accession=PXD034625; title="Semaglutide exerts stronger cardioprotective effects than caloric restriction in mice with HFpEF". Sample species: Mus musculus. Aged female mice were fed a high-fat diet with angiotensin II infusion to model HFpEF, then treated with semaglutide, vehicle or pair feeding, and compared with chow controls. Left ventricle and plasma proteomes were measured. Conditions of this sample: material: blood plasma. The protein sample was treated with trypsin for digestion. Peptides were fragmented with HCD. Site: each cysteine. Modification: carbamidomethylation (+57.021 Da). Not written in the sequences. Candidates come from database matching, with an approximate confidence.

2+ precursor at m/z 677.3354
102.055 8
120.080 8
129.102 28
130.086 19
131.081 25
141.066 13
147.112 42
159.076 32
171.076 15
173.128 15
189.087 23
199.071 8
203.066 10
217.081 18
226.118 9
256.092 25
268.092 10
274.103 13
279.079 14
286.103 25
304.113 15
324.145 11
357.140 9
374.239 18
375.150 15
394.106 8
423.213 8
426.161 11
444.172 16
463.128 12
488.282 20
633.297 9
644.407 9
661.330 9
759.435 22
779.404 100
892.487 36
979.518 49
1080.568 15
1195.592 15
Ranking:
1. ASDTSITW(+3.99)NNLK [90%]
Mods: oxidation to kynurenine on W8 | Formula: C57H92N16O22 | Calculated mass: 1352.6572 Da | Explained intensity: 81% | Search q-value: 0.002 | Neutral mass: 1352.656 Da | Residues whose order the peaks leave open: A1-S2, T7-W8, N10-L11
Annotated peaks:
m/z 147.11: y(1)
m/z 374.24: y(3)
m/z 488.28: y(4)
m/z 779.40: y(6)
m/z 892.49: y(7)
m/z 979.52: y(8)
m/z 1080.57: y(9)
m/z 1195.59: y(10)
m/z 159.08: b(2)
m/z 274.10: b(3)
m/z 375.15: b(4)
m/z 129.10: y(1)-H2O
m/z 130.09: y(1)-NH3
m/z 661.33: y(5)-NH3
m/z 633.30: y(11)-NH3(2+)
m/z 141.07: b(2)-H2O
m/z 256.09: b(3)-H2O
m/z 357.14: b(4)-H2O
m/z 444.17: b(5)-H2O
m/z 131.08: a(2)
m/z 171.08: internal TS-H2O
m/z 189.09: internal TS
m/z 199.07: internal DT-H2O
m/z 203.07: internal SD
m/z 217.08: internal DT
m/z 286.10: internal SDT-H2O
m/z 304.11: internal SDT